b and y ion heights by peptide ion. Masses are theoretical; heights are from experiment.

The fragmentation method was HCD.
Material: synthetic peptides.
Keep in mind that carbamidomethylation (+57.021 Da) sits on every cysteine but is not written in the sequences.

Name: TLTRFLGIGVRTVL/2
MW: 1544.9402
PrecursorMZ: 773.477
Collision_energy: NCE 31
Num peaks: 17
132.1019 210 y1
215.1390 360 b2
231.1703 170 y2
472.2878 430 b4
488.3191 180 y4
607.8720 999 b11^2
619.3562 150 b5
644.4090 909 y6
658.3959 559 b12^2
707.9301 470 b13^2
732.4403 220 b6
757.4930 160 y7
814.5145 599 y8
902.5458 430 b8
927.5986 440 y9
1058.6357 230 b10
1074.6670 549 y10

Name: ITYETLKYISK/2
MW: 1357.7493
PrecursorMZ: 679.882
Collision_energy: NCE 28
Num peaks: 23
147.1128 130 y1
215.1390 420 b2
234.1448 380 y2
347.2289 80 y3
378.2024 20 b3
426.7631 60 y7^2
491.2844 70 y8^2
507.2449 80 b4
510.2922 220 y4
572.8160 969 y9^2
608.2926 80 b5
623.3399 999 y10^2
638.3872 210 y5
721.3767 60 b6
751.4713 200 y6
849.4716 30 b7
852.5189 500 y7
981.5615 480 y8
1012.5350 200 b8
1125.6190 140 b9
1144.6249 739 y9
1212.6511 40 b10
1245.6725 240 y10

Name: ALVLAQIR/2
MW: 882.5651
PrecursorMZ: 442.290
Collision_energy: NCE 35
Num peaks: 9
175.1190 200 y1
185.1284 649 b2
284.1969 150 b3
288.2030 50 y2
416.2616 110 y3
487.2987 749 y4
600.3828 999 y5
699.4512 669 y6
812.5353 10 y7

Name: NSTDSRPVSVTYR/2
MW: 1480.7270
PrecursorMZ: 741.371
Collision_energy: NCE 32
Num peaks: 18
175.1190 170 y1
202.0822 50 b2
338.1823 10 y2
411.2294 10 y7^2
439.2299 20 y3
489.2800 20 y8^2
532.7960 999 y9^2
538.2984 20 y4
590.3094 20 y10^2
625.3304 40 y5
640.8333 10 y11^2
661.2900 90 b6
821.4516 360 y7
857.4112 20 b8
944.4432 20 b9
1043.5116 40 b10
1144.5593 60 b11
1307.6227 60 b12

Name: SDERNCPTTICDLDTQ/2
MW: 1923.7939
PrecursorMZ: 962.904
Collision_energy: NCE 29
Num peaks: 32
147.0764 629 y1
203.0663 20 b2
248.1241 779 y2
332.1089 10 b3
363.1510 160 y3
476.2351 80 y4
480.6956 20 b8^2
488.2100 80 b4
531.2195 50 b9^2
587.7615 40 b10^2
591.2620 30 y5
602.2529 110 b5
667.7768 30 b11^2
725.2903 120 b12^2
751.2927 250 y6
762.2835 490 b6
781.8323 30 b13^2
839.3458 30 b14^2
859.3363 70 b7
864.3768 60 y7
889.8696 50 b15^2
960.3840 270 b8
965.4244 30 y8
1061.4316 410 b9
1163.5249 90 y10
1174.5157 999 b10
1323.5555 20 y11
1334.5464 250 b11
1449.5734 569 b12
1562.6573 300 b13
1677.6843 440 b14
1778.7319 70 b15